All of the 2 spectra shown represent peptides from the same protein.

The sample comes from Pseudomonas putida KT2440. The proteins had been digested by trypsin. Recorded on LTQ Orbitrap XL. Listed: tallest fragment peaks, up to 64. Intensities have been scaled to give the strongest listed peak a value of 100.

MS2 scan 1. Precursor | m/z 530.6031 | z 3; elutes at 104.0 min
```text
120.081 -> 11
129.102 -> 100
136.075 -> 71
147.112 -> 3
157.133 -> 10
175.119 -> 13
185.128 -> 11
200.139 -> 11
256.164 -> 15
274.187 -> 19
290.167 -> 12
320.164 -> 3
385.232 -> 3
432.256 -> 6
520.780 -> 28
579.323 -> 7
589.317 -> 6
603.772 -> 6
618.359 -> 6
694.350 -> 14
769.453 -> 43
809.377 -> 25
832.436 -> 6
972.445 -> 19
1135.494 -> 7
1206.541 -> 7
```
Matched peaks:
immonium F: 120.081
immonium Y: 136.075
int(AL-CO): 157.133
y1+: 175.119
int(AL): 185.128
b2+: 200.139
int(AAL): 256.164
y4++: 290.167
y3+: 432.256
y4+: 579.323
y9++: 603.772
b6+: 618.359
y5+: 694.350
y6+: 809.377
y7+: 972.445
y8+: 1135.494
y9+: 1206.541
Suggested sequence: KAALAYYDDFKER - secure

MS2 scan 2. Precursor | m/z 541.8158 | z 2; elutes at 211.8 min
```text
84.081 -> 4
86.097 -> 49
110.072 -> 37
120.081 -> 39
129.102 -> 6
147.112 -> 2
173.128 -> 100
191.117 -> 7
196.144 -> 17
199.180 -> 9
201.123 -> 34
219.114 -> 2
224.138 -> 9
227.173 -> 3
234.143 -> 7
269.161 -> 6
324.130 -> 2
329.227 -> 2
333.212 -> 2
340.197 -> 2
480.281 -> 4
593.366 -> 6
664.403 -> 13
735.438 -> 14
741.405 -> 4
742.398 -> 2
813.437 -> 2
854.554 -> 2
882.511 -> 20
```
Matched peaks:
immonium K-NH3: 84.081
immonium L/I: 86.097
immonium F: 120.081
y1-H2O+: 129.102
y1+: 147.112
a2+: 173.128
int(FA-CO): 191.117
b2+: 201.123
int(FA): 219.114
y2+: 234.143
y3+: 333.212
y4+: 480.281
y5+: 593.366
y6+: 664.403
y7+: 735.438
y8+: 882.511
Suggested sequence: SLFAALFVSK - secure

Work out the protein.
Uncharacterized protein (PP_5467, A0A140FW16).

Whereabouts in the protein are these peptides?
KAALAYYDDFKER (35-47), SLFAALFVSK (386-395).

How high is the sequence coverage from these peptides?
6% of the protein: 23 of 402 residues.